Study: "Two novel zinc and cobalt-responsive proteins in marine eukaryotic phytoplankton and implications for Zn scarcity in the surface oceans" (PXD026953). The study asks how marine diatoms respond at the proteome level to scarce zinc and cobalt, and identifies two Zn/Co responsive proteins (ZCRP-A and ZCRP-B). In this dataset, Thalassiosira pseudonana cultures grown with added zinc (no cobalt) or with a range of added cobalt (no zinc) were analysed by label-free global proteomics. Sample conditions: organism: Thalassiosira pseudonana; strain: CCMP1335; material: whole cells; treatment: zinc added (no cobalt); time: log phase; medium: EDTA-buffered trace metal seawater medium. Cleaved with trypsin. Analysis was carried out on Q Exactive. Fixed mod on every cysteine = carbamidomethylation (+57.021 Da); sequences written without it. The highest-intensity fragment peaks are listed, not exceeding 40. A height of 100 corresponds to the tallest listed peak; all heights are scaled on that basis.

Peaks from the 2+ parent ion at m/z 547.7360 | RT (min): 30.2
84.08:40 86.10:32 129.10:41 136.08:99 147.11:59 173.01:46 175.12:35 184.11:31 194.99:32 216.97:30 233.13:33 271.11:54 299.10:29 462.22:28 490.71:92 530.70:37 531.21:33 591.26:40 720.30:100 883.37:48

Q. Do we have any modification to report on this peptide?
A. Nope.

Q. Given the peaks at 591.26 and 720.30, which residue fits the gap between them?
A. gap=129.04; residue=glutamate (E); residue mass=129.04

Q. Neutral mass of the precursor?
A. 1093.457 Da, i.e. (m/z − 1.00728) × 2.

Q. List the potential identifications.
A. NPYEEEGEK
How sure: 0.99

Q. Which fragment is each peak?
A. 84.08 [imm(K-NH3)], 129.10 [y1-H2O+], 136.08 [imm(Y)], 147.11 [y1+], 184.11 [a2+], 462.22 [y4+], 490.71 [y8++], 591.26 [y5+], 720.30 [y6+], 883.37 [y7+]

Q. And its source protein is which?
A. Uncharacterized protein (THAPSDRAFT_24711, B8CBQ9, Thalassiosira pseudonana), residues 178 to 186 (not unique: other genes encoding it, 1).

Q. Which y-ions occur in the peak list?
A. y1, y4, y5, y6, y7 and y8.

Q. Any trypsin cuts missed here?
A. Missed sites: 0.